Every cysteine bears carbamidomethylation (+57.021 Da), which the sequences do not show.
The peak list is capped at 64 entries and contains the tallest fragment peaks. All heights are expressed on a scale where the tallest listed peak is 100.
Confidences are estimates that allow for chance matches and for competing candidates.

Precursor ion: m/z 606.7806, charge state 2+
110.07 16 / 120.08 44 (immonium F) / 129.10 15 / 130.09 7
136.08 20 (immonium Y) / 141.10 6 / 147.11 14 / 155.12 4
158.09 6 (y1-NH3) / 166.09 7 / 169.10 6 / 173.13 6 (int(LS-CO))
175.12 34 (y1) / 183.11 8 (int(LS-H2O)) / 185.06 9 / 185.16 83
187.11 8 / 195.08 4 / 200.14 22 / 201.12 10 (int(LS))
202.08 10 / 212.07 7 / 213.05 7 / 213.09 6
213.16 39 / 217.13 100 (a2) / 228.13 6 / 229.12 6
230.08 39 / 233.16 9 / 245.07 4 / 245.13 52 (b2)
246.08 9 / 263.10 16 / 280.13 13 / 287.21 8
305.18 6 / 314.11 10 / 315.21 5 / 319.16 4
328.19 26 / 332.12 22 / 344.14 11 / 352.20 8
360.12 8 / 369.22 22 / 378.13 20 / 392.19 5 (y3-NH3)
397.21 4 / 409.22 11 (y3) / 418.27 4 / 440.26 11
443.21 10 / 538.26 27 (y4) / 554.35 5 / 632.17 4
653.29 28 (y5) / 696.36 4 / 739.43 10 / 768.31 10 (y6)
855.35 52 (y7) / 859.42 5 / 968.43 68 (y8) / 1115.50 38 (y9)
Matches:
1. PFLSDDEYAR (very high)
Molecular formula: C54H77N13O19; Calculated mass: 1211.5459 Da; Cleavages seen: 8 of 9; Measured neutral mass: 1211.547 Da; Residues the ladder does not order: Y8-A9

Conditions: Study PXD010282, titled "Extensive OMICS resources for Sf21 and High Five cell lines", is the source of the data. The study covers Spodoptera frugiperda and Trichoplusia ni. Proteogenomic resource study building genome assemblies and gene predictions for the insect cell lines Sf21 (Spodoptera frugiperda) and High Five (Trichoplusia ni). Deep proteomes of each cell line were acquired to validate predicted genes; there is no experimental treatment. Recorded for this sample: strain: Sf21; material: cells; extract: tryptic peptides, high pH reversed-phase prefractionated; method: MaxQuant Andromeda peak list, HCD FTMS. The digesting enzyme was trypsin. Fragment peaks have been charge-reduced to 1+ wherever their charge could be determined.